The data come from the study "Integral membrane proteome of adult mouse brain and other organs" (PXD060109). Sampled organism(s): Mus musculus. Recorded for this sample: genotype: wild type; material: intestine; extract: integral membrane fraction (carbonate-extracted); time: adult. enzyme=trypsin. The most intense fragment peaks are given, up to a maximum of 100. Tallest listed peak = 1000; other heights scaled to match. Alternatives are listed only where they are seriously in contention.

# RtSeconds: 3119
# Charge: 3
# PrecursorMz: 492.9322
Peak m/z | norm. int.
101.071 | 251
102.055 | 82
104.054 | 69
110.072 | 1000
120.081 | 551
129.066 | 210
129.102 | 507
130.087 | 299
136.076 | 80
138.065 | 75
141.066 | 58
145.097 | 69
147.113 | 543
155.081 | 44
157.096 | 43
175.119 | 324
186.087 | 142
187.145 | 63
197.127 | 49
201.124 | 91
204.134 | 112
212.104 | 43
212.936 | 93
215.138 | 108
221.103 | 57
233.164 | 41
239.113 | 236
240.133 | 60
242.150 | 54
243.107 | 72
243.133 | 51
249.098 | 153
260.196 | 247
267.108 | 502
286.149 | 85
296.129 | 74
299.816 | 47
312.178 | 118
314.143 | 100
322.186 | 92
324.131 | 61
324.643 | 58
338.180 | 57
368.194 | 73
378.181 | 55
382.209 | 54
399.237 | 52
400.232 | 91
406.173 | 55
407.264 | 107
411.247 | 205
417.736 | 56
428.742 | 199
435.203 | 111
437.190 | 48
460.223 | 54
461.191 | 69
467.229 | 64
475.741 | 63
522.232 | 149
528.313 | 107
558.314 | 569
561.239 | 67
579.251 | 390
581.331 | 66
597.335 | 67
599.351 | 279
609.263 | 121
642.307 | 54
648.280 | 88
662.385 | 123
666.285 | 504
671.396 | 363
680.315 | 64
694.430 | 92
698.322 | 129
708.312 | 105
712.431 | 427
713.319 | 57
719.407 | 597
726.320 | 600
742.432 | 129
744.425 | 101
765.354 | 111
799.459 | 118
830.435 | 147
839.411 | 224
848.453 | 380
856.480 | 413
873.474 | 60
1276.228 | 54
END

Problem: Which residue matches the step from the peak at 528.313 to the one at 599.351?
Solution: Between the peaks lies a gap of 71.038, matching alanine (A), for which the residue mass is 71.037.

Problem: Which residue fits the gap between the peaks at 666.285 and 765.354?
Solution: gap=99.069; residue=valine (V); residue mass=99.068

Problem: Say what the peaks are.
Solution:
mz,ion
101.07,Q immonium
129.10,y1-H2O
130.09,y1-NH3
147.11,y1
204.13,y2
296.13,y6-H2O++
324.64,y7-H2O++
378.18,y3
435.20,y4
522.23,y5
528.31,b5
599.35,b6
609.26,y6
648.28,y7-H2O
666.29,y7
694.43,b7-H2O
712.43,b7
765.35,y8

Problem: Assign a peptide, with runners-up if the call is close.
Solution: KGQTLALVGSSGC(+71.04)GK (high)